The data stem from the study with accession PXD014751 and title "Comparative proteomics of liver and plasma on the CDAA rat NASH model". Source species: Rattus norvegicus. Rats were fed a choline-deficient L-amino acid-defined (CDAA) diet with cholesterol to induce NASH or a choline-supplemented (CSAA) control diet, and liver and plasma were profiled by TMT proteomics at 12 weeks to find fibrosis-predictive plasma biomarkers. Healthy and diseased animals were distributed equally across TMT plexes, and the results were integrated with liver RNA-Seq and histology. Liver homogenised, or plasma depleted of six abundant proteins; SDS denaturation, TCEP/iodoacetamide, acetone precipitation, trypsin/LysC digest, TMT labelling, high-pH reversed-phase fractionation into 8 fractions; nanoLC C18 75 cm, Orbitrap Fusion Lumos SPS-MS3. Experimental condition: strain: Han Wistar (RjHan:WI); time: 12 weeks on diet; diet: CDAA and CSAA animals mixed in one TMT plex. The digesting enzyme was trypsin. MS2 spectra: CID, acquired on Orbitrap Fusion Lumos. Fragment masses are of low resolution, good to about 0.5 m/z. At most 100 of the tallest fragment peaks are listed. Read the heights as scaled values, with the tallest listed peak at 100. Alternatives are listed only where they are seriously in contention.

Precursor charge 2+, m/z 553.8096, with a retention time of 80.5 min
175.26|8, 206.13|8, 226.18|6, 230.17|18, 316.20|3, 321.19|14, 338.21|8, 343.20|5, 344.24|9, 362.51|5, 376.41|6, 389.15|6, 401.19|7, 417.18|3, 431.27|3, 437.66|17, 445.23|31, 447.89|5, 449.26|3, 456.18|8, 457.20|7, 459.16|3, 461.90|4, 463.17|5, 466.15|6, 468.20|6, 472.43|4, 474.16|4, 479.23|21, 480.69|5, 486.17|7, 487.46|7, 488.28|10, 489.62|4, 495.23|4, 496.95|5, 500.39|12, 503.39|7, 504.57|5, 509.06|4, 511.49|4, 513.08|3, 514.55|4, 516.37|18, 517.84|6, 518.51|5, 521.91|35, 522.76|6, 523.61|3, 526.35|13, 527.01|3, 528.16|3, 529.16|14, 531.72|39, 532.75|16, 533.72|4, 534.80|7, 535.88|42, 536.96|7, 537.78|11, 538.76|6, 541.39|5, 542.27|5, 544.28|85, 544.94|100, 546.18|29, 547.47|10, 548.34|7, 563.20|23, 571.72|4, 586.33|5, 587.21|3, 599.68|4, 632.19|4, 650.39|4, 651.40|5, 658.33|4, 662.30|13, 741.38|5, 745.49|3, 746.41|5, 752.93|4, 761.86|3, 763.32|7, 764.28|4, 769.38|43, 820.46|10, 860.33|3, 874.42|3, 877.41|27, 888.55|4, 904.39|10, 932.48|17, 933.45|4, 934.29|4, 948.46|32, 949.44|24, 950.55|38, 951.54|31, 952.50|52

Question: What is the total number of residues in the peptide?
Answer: 8 residues in total.

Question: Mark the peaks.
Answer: 544.94 prec-H2O 2+, 544.28 b4, 769.38 b6, 445.23 b3, 563.20 y4, 932.48 b7, 321.19 y2-NH3, 662.30 y5, 526.35 b4-H2O, 820.46 y7, 344.24 b2, 338.21 y2, 763.32 y6, 466.15 y3, 764.28 y6 isotope, 933.45 b7 isotope, 316.20 a2, 417.18 a3

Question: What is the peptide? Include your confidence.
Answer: (tmt)-GGTVPQYR, 0.99